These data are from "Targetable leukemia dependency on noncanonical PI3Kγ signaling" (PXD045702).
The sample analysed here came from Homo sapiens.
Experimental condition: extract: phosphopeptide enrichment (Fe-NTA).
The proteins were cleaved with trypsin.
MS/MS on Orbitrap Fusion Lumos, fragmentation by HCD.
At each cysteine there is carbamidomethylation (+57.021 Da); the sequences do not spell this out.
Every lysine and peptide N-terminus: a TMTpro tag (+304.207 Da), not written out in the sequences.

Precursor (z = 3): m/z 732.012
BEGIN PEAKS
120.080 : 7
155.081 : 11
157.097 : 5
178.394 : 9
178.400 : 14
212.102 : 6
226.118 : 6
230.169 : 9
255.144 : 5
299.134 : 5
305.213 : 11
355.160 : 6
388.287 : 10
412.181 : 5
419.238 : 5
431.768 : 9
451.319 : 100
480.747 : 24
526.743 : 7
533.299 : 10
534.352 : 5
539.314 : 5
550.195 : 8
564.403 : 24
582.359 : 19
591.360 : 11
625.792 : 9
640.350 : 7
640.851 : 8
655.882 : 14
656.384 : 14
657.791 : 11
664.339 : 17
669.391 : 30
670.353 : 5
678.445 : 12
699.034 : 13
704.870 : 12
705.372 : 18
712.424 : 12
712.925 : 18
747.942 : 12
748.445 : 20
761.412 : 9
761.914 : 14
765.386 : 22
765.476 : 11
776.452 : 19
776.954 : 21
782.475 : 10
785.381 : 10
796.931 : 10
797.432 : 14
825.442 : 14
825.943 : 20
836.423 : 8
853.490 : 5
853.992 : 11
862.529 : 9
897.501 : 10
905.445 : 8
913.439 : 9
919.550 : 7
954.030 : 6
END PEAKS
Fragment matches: Imm-F 120.080 | cleaved tag 305.213 | y1 451.319 | b2 533.299 | y2 582.359 | b3 664.339 | y3 669.391 | b4 765.386 | y4 782.475 | b5 836.423 | y5 897.501 | b6-H3PO4 905.445
Sequence: NNMTAS(ph)M(ox)FDLSMK
ID confidence: 0.99
Could also be: n/a
PTMs: phosphorylation on S6 and oxidation on M7
Theoretical neutral mass: 2193.0166 Da
Explained intensity: 31%
Backbone bonds with an ion: 9 of 12
Neutral mass: 2193.014 Da
Order taken from the database: N1-N2, S6-F8